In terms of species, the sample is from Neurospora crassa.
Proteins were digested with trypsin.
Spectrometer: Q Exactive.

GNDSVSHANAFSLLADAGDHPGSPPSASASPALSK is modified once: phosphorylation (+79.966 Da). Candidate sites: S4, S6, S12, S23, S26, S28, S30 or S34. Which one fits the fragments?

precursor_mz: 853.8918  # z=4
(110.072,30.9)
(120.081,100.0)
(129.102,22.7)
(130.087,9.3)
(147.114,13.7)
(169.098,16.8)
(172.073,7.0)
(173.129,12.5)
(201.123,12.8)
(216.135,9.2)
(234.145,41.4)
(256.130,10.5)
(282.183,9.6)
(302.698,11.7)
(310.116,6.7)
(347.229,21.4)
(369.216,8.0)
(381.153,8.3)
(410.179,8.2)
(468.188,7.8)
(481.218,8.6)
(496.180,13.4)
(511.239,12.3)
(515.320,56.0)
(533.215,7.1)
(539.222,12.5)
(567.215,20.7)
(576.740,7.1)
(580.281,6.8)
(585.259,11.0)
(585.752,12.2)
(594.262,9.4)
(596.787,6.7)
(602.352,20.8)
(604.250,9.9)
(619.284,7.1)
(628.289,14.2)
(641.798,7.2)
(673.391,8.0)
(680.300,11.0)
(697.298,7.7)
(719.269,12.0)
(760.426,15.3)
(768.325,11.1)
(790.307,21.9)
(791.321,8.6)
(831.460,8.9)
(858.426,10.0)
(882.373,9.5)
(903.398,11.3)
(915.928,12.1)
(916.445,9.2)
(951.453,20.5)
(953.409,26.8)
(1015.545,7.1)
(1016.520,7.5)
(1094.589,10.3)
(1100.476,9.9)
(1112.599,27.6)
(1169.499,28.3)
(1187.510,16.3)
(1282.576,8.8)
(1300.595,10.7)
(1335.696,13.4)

Putting the modification on S23 matches y11 at 1015.545 and y12 at 1112.599; putting it on S26 does not. The ions y8 at 760.426, y9 at 831.460 and y12 at 1112.599 fit S23 and not S28. It is S23, and not S30, that fits y6 at 602.352, y8 at 760.426 and y12 at 1112.599. The site of modification is S23; the peptide is GNDSVSHANAFSLLADAGDHPGS[Phospho]PPSASASPALSK.

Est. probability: 98%
Assignments: 110.072 = H immonium | 120.081 = F immonium | 129.102 = y1-H2O | 130.087 = y1-NH3 | 147.114 = y1 | 169.098 = int(PA) | 172.073 = b2 | 201.123 = y4-NH3 2+ | 216.135 = y2-H2O | 234.145 = y2 | 256.130 = int(PSA) | 282.183 = int(PAL) | 310.116 = int(GDH) | 347.229 = y3 | 369.216 = int(SPAL) | 381.153 = int(AGDH) | 410.179 = int(SHAN) | 515.320 = y5 | 585.259 = b12-H2O 2+ | 585.752 = b12-NH3 2+ | 594.262 = b12 2+ | 602.352 = y6 | 641.798 = b13-H2O 2+ | 673.391 = y7 | 697.298 = b7 | 760.426 = y8 | 768.325 = b8 | 831.460 = y9 | 858.426 = y19-H3PO4 2+ | 882.373 = b9 | 915.928 = y20-H3PO4 2+ | 951.453 = y21-H3PO4 2+ | 953.409 = b10 | 1015.545 = y11 | 1094.589 = y12-H2O | 1100.476 = b11 | 1112.599 = y12 | 1169.499 = b12-H2O | 1187.510 = b12 | 1282.576 = b13-H2O | 1300.595 = b13 | 1335.696 = y15-H3PO4